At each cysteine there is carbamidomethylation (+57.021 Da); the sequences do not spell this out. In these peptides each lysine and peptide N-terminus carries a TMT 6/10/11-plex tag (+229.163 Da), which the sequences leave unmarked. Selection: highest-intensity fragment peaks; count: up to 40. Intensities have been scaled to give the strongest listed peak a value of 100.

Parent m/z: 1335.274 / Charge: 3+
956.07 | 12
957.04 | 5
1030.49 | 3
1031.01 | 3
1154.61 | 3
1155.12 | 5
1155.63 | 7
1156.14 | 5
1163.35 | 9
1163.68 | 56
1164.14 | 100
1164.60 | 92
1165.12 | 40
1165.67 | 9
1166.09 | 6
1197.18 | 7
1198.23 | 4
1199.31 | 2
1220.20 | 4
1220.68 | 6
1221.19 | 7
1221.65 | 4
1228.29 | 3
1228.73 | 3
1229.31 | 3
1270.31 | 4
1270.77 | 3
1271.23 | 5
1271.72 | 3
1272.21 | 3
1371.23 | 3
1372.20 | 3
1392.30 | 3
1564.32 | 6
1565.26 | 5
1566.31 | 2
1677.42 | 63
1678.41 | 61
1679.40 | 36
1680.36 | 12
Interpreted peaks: 956.07 -> y_6+, 957.04 -> y_6+ M+1, 1164.14 -> y_19++, 1164.60 -> b_20-H2O++, 1220.20 -> y_20++, 1270.31 -> y_9+, 1564.32 -> b_12+, 1565.26 -> b_12+ M+1, 1677.42 -> b_13+, 1678.41 -> b_13+ M+1
Interpretation: TGACQDVDECQAIPGLCQGGNCINTVGSFECK, 0.60
Neutral mass: 4002.800 Da

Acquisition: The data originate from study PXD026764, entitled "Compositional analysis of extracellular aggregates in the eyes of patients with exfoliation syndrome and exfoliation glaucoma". Sample source (organism): Homo sapiens. Recorded for this sample: material: lens capsule; fraction: 17% acetonitrile elution step. Enzyme: trypsin. Spectra from Orbitrap Fusion, fragmentation method CID. Expect fragment mass errors of up to 0.5 m/z.